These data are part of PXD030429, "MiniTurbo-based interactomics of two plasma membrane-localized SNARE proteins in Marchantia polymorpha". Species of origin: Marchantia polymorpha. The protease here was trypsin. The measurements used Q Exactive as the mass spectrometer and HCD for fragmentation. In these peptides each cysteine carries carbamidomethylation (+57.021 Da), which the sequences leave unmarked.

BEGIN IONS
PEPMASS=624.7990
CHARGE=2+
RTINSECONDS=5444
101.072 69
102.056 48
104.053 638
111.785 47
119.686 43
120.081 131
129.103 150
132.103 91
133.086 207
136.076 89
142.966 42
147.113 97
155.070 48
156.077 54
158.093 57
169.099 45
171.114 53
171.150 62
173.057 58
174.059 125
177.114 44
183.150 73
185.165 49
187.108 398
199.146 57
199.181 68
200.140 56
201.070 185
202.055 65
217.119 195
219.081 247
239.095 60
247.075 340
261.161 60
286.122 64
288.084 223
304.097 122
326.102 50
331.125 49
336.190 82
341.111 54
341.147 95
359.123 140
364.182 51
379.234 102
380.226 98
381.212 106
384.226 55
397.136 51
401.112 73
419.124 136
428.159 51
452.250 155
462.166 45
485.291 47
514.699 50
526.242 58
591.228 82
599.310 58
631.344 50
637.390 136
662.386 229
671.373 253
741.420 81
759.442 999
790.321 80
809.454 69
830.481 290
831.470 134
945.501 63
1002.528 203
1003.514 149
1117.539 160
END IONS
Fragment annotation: 759.442 (y7); 104.053 (imm(M)); 247.075 (b2); 830.481 (y8); 219.081 (a2); 662.386 (y6); 288.084 (internal DGD); 1002.528 (y10); 1117.539 (y11); 452.250 (y4); 129.103 (y1-H2O); 359.123 (internal DGDA); 419.124 (b4); 120.081 (imm(F)); 304.097 (b3); 381.212 (y3); 379.234 (internal APPI); 380.226 (y7 2+); 147.113 (y1); 341.147 (internal GDAP); 741.420 (y7-H2O); 401.112 (b4-H2O); 945.501 (y9); 173.057 (internal DG); 364.182 (y3-NH3); 169.099 (internal AP)
Rank 1: MDGDAPPIASFK
Posterior probability: 0.99
Elemental formula: C55H85N13O18S
Calculated monoisotopic mass: 1247.5856 Da
Precursor error: -1.7 ppm
Intensity explained: 56%
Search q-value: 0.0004
Observed mass: 1247.583 Da
Order not fixed by the main ion series: P7-I8, S10-F11